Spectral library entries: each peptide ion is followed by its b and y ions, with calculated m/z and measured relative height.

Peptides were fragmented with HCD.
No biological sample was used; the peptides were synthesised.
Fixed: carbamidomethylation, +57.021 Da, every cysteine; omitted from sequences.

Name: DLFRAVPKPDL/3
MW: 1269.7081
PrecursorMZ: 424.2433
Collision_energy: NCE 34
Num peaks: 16
132.10 5 y1
229.12 10 b2
247.13 6 y2
266.65 7 b4 2+
285.17 9 y5 2+
302.17 4 b5 2+
344.18 100 y3
448.27 2 y8 2+
472.28 9 y4
512.80 2 b9 2+
521.81 27 y9 2+
532.29 25 b4
569.33 26 y5
578.35 2 y10 2+
603.32 29 b5
702.39 3 b6

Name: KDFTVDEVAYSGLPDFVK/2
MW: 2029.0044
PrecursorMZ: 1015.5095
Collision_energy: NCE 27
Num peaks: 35
147.11 18 y1
244.13 14 b2
246.18 12 y2
391.20 13 b3
393.25 19 y3
492.25 11 b4
591.31 29 b5
605.33 100 y5
656.81 3 b12 2+
706.34 34 b6
718.41 7 y6
775.43 27 y7
835.38 22 b7
862.47 40 y8
892.92 7 b16 2+
934.45 39 b8
942.46 3 b17 2+
951.46 2 y17 2+
1005.49 28 b9
1025.53 48 y9
1096.57 73 y10
1168.55 24 b10
1195.64 30 y11
1255.58 12 b11
1312.61 9 b12
1324.68 35 y12
1425.69 45 b13
1439.71 56 y13
1538.77 18 y14
1637.77 12 b15
1639.82 12 y15
1784.84 7 b16
1786.89 12 y16
1883.91 4 b17
1901.92 8 y17

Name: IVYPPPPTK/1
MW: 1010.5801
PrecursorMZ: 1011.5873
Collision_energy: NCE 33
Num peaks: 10
213.16 7 b2
345.21 10 y3
376.22 6 b3
442.27 46 y4
473.28 8 b4
539.32 55 y5
570.33 4 b5
636.37 100 y6
667.38 1 b6
799.43 13 y7

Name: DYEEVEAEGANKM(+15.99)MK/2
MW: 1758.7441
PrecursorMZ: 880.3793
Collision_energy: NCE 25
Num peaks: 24
147.11 24 y1
278.15 17 y2
279.10 28 b2
408.14 45 b3
425.19 17 y3
537.18 100 b4
553.28 7 y4
612.29 34 y11 2+
636.25 36 b5
667.33 12 y5
676.81 34 y12 2+
738.36 13 y6
741.33 49 y13 2+
765.29 26 b6
795.39 64 y7
822.87 48 y14 2+
836.33 19 b7
924.43 47 y8
965.37 12 b8
995.46 74 y9
1093.43 8 b10
1124.51 87 y10
1223.58 26 y11
1352.62 11 y12

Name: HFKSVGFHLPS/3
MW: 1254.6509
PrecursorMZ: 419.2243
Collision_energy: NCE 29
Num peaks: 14
106.05 5 y1
203.10 100 y2
250.63 2 b4 2+
285.13 18 b2
300.17 2 b5 2+
316.19 3 y3
413.23 5 b3
470.74 78 b8 2+
500.26 2 b4
527.29 39 b9 2+
656.35 6 b6
657.34 4 y6
803.42 9 b7
940.48 2 b8